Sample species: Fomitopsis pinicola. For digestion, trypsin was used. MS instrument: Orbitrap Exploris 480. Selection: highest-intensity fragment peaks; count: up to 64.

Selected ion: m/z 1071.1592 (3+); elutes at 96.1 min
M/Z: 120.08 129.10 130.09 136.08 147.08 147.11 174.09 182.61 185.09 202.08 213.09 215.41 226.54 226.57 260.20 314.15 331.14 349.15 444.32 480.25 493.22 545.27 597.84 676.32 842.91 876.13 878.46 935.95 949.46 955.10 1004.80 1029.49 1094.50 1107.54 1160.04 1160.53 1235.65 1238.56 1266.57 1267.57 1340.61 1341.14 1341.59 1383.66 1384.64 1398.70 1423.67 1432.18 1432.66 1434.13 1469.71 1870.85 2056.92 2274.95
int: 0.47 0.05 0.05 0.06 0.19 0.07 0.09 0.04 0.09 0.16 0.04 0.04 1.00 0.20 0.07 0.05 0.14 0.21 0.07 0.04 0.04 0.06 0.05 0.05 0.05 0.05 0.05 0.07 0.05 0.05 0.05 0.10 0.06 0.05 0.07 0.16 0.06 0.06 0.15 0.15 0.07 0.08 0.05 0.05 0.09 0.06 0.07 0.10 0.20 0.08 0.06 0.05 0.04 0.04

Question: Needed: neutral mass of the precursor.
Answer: Using (m/z − 1.00728) × 3, the mass is 3210.456 Da.

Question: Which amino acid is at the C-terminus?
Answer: Lysine, written K.

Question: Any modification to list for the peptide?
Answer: Modifications to report: none.

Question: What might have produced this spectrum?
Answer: NSFPSFGGVMMWDASQAYQNDRYDLAIK - 99%

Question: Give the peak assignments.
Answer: 120.08 -> F immonium; 129.10 -> y1-H2O; 130.09 -> y1-NH3; 136.08 -> Y immonium; 147.11 -> y1; 174.09 -> a2; 202.08 -> b2; 260.20 -> y2; 331.14 -> b3-H2O; 349.15 -> b3; 444.32 -> y4; 545.27 -> PSFGGV internal; 842.91 -> y14++; 935.95 -> y16++; 1094.50 -> y18++; 1160.04 -> y19++; 1235.65 -> y10; 1266.57 -> y22++; 1341.59 -> b12; 1383.66 -> y24++; 1398.70 -> y11; 1423.67 -> y25-NH3++; 1432.18 -> y25++; 1469.71 -> y12

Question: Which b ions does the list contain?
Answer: b2, b3 and b12.